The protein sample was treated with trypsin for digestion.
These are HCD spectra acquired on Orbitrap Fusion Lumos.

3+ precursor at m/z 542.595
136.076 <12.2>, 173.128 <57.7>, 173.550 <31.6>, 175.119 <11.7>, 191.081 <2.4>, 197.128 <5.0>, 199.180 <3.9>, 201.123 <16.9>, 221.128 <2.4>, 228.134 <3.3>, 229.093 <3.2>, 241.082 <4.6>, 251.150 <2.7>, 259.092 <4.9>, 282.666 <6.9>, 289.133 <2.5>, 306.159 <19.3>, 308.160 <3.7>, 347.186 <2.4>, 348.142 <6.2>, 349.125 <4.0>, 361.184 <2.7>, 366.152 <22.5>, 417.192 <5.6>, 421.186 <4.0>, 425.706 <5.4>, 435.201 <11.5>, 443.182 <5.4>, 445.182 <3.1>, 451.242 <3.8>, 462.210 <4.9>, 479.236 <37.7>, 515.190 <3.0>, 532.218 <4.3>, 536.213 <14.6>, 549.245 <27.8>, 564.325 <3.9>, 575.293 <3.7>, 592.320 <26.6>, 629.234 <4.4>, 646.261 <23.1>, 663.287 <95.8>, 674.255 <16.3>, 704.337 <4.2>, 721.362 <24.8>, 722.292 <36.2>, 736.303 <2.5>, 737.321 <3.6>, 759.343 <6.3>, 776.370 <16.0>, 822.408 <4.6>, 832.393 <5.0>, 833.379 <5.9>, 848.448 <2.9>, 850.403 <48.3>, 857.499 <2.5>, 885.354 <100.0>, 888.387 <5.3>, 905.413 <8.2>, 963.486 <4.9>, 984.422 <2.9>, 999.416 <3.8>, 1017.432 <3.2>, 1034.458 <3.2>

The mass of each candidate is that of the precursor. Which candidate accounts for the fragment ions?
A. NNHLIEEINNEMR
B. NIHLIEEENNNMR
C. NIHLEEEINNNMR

Select A (NNHLIEEINNEMR). Looking at matched b and y ions, we get 17 for A, 3 for B and 3 for C.

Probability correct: 99%
Fragment matches: 175.119 y1; 306.159 y2; 435.201 y3; 549.245 y4; 663.287 y5; 776.370 y6; 905.413 y7; 1034.458 y8; 229.093 b2; 366.152 b3; 479.236 b4; 592.320 b5; 721.362 b6; 361.184 b6(2+); 850.403 b7; 425.706 b7(2+); 963.486 b8; 289.133 y2-NH3; 417.192 y3-H2O; 532.218 y4-NH3; 646.261 y5-NH3; 759.343 y6-NH3; 888.387 y7-NH3; 1017.432 y8-NH3; 348.142 b3-H2O; 349.125 b3-NH3; 462.210 b4-NH3; 575.293 b5-NH3; 704.337 b6-NH3; 832.393 b7-H2O; 833.379 b7-NH3; 451.242 a4; 564.325 a5; 822.408 a7; 228.134 int IN; 241.082 int EE-H2O; 251.150 int HL; 259.092 int EE